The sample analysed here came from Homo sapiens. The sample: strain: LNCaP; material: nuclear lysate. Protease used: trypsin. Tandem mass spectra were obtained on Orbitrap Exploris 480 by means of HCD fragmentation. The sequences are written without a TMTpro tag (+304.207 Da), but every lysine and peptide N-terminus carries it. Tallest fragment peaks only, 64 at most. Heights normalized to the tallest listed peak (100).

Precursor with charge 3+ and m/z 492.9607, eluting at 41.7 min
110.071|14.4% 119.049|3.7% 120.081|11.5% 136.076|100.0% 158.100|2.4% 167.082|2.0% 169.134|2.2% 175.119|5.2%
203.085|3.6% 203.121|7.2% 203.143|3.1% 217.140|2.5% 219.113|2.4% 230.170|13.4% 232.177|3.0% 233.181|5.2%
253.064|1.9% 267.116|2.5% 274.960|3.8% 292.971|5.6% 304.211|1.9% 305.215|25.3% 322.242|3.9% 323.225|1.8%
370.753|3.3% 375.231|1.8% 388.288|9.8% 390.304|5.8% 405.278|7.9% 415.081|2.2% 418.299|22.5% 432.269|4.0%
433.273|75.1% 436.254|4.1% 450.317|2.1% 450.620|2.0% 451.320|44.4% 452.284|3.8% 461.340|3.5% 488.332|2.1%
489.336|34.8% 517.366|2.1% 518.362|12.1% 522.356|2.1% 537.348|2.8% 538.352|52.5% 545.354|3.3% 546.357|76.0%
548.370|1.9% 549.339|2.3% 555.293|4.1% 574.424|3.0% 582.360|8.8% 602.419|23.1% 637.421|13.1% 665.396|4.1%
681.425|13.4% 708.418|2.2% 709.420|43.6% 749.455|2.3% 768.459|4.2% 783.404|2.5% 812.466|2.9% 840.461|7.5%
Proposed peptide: QLYMVSK (almost certain, 99%)
Mods: only the fixed ones
Chemical formula: C55[13C]14H115N11[15N]4O17S
Mass error: -4.4 ppm
Explained intensity: 64%
Protein match: RNA cytosine C(5)-methyltransferase NSUN2 (NSUN2, Q08J23)
Precursor neutral mass: 1475.860 Da
Marked peaks: y1+ at 451.32; y2+ at 538.35; y3+ at 637.42; y4+ at 768.46; b1+ at 433.27; b2+ at 546.36; b3+ at 709.42; b4+ at 840.46; a1+ at 405.28; a2+ at 518.36; a3+ at 681.43; a4+ at 812.47; Y immonium at 136.08; whole tag at 305.22